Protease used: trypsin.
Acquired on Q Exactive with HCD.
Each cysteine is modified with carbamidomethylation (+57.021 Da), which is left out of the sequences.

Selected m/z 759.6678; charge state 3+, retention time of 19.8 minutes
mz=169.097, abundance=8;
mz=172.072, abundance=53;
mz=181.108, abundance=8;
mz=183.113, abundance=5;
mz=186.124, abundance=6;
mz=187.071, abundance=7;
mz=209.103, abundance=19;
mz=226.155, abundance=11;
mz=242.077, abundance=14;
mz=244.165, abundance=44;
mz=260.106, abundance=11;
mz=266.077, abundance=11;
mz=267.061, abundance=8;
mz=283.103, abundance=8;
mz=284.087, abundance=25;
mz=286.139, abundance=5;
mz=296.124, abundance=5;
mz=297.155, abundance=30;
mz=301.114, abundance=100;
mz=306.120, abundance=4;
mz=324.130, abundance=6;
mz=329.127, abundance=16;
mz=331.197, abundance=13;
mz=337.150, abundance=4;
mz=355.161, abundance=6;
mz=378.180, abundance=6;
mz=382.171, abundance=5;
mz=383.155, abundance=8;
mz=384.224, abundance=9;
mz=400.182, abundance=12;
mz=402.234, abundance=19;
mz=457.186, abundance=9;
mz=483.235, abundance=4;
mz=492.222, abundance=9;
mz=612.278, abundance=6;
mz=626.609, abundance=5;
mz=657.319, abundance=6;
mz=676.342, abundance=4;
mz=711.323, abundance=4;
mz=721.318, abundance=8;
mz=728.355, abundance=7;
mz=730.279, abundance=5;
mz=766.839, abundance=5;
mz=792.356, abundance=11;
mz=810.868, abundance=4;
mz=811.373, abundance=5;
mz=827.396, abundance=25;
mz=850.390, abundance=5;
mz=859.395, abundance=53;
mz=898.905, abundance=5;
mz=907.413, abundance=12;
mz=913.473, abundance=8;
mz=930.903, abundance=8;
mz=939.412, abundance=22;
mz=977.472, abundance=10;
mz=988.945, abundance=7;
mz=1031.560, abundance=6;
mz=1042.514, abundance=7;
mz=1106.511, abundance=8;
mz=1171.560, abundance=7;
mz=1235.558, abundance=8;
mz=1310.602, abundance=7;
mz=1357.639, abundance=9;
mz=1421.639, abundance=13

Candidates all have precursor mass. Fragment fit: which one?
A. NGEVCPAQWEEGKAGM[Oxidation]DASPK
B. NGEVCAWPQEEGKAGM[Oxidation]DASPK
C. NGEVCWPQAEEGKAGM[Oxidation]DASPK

The answer is NGEVCPAQWEEGKAGM[Oxidation]DASPK, option A. The b and y ions that match come to 17 for A, 14 for B and 14 for C.

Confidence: 99%
Assignments: int PA at 169.097, b2 at 172.072, int GK at 186.124, int GE at 187.071, y2-H2O at 226.155, y2 at 244.165, int VC at 260.106, b3-H2O at 283.103, b3-NH3 at 284.087, int GEV at 286.139, int PAQ at 297.155, b3 at 301.114, int CPA at 329.127, y3 at 331.197, b4-H2O at 382.171, b4-NH3 at 383.155, y4-H2O at 384.224, b4 at 400.182, y4 at 402.234, int CPAQ at 457.186, int PAQW at 483.235, int PAQWE at 612.278, y7-CH4SO at 657.319, y13²⁺ at 711.323, y7 at 721.318, y8-CH4SO at 728.355, y14-NH3²⁺ at 766.839, y8 at 792.356, y15²⁺ at 810.868, y15²⁺ isotope at 811.373, y16-CH4SO²⁺ at 827.396, y16-H2O²⁺ at 850.390, y16²⁺ at 859.395, y17-CH4SO²⁺ at 907.413, y10-CH4SO at 913.473, y17-NH3²⁺ at 930.903, y17²⁺ at 939.412, y10 at 977.472, y18²⁺ at 988.945, y11-CH4SO at 1042.514, y11 at 1106.511, y12-CH4SO at 1171.560, y12 at 1235.558, y13-CH4SO at 1357.639, y13 at 1421.639